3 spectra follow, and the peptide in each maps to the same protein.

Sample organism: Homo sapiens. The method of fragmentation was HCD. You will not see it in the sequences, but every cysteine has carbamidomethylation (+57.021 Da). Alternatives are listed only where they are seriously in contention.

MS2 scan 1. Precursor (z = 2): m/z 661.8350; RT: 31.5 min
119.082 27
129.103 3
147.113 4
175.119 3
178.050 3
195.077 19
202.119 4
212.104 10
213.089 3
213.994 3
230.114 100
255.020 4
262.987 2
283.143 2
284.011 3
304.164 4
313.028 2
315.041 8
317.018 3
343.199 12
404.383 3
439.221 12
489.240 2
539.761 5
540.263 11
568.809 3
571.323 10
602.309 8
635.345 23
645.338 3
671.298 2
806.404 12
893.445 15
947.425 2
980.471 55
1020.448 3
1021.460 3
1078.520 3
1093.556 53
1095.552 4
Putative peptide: TQLSSGNPVYEK
Match confidence: 0.99
Other possibilities: none
Matched peaks: 147.113: y1; 439.221: y3; 635.345: y5; 806.404: y7; 893.445: y8; 980.471: y9; 1093.556: y10; 230.114: b2; 343.199: b3; 129.103: y1-H2O; 602.309: y11-H2O^2; 212.104: b2-H2O; 213.089: b2-NH3; 671.298: b7-NH3; 202.119: a2; 489.240: int(PVYE)

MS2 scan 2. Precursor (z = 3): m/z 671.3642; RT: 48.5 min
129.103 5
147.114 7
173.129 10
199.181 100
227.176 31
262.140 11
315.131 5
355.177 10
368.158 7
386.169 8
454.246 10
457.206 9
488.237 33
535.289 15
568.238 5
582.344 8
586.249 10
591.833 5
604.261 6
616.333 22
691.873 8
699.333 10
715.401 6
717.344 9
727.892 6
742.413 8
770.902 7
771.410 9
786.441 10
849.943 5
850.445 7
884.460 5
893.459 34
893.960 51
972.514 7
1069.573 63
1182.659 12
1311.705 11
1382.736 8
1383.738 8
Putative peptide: LISGTSAAELPWAVKPEDK
Match confidence: 0.99
Other possibilities: none
Matched peaks: 147.114: y1; 262.140: y2; 488.237: y4; 616.333: y5; 715.401: y6; 786.441: y7; 972.514: y8; 1069.573: y9; 535.289: y9^2; 1182.659: y10; 591.833: y10^2; 1311.705: y11; 1382.736: y12; 691.873: y12^2; 770.902: y14^2; 849.943: y16^2; 893.459: y17^2; 227.176: b2; 129.103: y1-H2O; 884.460: y17-H2O^2; 199.181: a2; 355.177: int(PWA); 454.246: int(PWAV); 582.344: int(PWAVK); 771.410: y14^2 iso1; 850.445: y16^2 iso1; 893.960: y17^2 iso1; 1383.738: y12 iso1

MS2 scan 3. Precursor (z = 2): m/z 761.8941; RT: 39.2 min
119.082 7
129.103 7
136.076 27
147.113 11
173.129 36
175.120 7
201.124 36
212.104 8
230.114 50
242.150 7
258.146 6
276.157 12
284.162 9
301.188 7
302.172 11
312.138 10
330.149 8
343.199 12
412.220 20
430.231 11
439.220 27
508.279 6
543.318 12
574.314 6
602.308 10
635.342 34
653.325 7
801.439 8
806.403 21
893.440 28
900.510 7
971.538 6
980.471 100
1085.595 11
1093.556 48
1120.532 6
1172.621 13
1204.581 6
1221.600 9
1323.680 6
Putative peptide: SLTQLSSGNPVYEK
Match confidence: 0.99
Other possibilities: none
Matched peaks: 147.113: y1; 276.157: y2; 439.220: y3; 635.342: y5; 806.403: y7; 893.440: y8; 980.471: y9; 1093.556: y10; 201.124: b2; 302.172: b3; 430.231: b4; 543.318: b5; 129.103: y1-H2O; 258.146: y2-H2O; 1204.581: y11-NH3; 602.308: y11-H2O^2; 653.325: y12-NH3^2; 284.162: b3-H2O; 412.220: b4-H2O; 173.129: a2; 212.104: int(NP); 230.114: int(TQ); 242.150: int(QL); 343.199: int(LTQ); 136.076: immonium Y

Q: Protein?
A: Epidermal growth factor receptor substrate 15 (EPS15, P42566).

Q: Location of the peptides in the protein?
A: SLTQLSSGNPVYEK (8-21), TQLSSGNPVYEK (10-21), LISGTSAAELPWAVKPEDK (111-129).

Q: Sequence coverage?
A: 33 of 896 amino acid residues (4%).